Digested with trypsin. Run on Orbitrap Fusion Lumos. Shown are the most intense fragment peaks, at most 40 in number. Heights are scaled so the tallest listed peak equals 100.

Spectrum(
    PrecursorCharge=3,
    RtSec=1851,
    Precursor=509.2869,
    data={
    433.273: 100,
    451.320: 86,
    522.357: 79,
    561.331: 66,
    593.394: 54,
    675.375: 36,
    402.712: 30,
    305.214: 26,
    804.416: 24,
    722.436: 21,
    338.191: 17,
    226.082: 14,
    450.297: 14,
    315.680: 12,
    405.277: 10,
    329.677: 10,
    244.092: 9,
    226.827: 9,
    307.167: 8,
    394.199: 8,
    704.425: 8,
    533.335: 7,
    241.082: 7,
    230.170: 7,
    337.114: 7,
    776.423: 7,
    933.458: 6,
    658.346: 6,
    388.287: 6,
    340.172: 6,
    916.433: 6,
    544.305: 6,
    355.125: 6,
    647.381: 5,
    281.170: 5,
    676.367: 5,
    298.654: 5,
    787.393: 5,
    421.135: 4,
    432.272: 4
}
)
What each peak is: y1 +K[TMTpro] (451.320), y2 +A (522.357), y3 +A (593.394), y4 +E (722.436), b1 +[TMTpro]-Q (433.273), b2 +Q (561.331), b3 +N (675.375), b4 +E (804.416), b5 +E (933.458), y4-H2O (704.425), b2-NH3 (544.305), b3-NH3 (658.346), b4-NH3 (787.393), b5-NH3 (916.433), a1 (405.277), a2 (533.335), a3 (647.381), a4 (776.423), NE-H2O internal (226.082), NE internal (244.092), whole tag (305.214)
Peptide call: [TMTpro]-QQNEEAAK[TMTpro]
Match confidence: very high
Calculated monoisotopic mass: 1524.8393 Da
Precursor error: -0.3 ppm
Bonds covered: 7 of 7
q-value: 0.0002
Stretches of unproven order: none